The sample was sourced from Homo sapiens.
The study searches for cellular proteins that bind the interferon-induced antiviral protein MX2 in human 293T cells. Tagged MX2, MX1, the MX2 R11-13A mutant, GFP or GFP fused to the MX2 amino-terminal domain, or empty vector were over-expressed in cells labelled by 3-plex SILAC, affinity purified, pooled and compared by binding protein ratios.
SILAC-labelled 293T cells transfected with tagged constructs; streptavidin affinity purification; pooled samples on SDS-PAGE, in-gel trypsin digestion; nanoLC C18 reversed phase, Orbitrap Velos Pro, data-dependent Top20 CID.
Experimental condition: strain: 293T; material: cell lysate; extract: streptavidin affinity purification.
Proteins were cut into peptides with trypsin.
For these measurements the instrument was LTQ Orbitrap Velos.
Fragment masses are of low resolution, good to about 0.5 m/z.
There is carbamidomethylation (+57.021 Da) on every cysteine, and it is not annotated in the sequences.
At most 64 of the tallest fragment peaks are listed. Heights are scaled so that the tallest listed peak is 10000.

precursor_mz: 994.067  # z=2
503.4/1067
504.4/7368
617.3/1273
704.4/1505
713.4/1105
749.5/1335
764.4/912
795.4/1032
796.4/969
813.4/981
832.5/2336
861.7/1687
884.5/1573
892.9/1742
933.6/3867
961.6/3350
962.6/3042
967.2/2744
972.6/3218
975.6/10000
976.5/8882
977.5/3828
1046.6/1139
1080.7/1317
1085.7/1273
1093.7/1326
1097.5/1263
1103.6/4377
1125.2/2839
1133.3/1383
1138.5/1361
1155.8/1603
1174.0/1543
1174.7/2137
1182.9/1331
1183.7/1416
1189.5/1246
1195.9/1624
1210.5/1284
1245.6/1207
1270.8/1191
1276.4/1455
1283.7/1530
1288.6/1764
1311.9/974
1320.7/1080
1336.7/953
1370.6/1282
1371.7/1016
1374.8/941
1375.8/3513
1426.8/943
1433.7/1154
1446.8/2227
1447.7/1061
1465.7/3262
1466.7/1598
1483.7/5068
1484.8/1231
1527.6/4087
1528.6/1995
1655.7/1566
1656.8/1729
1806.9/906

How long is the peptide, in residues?
Residues: 19.

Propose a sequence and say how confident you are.
1) LQDALASNAGLTQSIPILR[+6.0201] (very high, 99%)

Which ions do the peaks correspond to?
{"504.4": "y4", "617.3": "y5", "704.4": "y6", "795.4": "b8-18", "813.4": "b8", "832.5": "y7", "884.5": "b9", "933.6": "y8", "1046.6": "y9", "1103.6": "y10", "1138.5": "b12-17", "1174.7": "y11", "1270.8": "y12-18", "1283.7": "b13", "1370.6": "b14", "1371.7": "b14 13C", "1375.8": "y13", "1446.8": "y14", "1447.7": "y14 13C", "1465.7": "b15-18", "1466.7": "b15-18 13C", "1483.7": "b15", "1484.8": "b15 13C", "1806.9": "b18"}

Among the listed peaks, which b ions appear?
b8, b9, b13, b14, b15 and b18.

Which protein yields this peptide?
Protein PRRC2B (PRRC2B, Q5JSZ5), residues 1813 to 1831.

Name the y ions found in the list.
y4, y5, y6, y7, y8, y9, y10, y11, y13 and y14.